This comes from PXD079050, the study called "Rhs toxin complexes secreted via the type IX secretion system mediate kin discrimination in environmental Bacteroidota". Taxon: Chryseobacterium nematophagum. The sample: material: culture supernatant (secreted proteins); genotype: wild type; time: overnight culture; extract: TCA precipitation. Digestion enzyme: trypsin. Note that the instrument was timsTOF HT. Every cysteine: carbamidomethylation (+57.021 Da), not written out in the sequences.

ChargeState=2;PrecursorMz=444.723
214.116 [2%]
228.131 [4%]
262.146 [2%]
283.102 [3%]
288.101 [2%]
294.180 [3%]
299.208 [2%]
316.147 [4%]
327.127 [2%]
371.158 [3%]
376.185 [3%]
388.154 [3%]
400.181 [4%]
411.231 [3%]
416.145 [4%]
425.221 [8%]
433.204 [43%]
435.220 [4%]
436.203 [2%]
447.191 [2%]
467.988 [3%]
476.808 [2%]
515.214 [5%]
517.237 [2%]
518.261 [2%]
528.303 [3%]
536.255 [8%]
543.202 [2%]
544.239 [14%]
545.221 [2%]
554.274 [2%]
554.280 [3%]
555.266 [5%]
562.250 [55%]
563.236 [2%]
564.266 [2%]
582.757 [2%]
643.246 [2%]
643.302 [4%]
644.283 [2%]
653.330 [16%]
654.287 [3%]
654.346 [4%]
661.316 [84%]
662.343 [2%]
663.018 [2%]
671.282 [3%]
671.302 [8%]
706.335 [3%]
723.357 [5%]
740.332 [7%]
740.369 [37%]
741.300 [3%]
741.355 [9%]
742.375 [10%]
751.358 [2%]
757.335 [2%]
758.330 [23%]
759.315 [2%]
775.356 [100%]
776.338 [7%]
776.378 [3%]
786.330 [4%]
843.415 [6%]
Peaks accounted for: y3+ = 376.185; y4+ = 433.204; y5+ = 562.250; y6+ = 661.316; y7+ = 775.356; b2+ = 228.131; y5-H2O+ = 544.239; y5-NH3+ = 545.221; y6-H2O+ = 643.302; y6-NH3+ = 644.283; y7-H2O+ = 757.335; y7-NH3+ = 758.330; a3+ = 299.208; p-NH3++ = 436.203; int NVEG = 400.181
Matches:
* INVEGNDK [0.99]
Modified residues: none
Elemental formula: C36H61N11O15
Calculated monoisotopic mass: 887.4349 Da
Bond coverage: 5 of 7
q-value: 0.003
Peptide ends: one end was not made by the enzyme
Order not fixed by the main ion series: N6-K8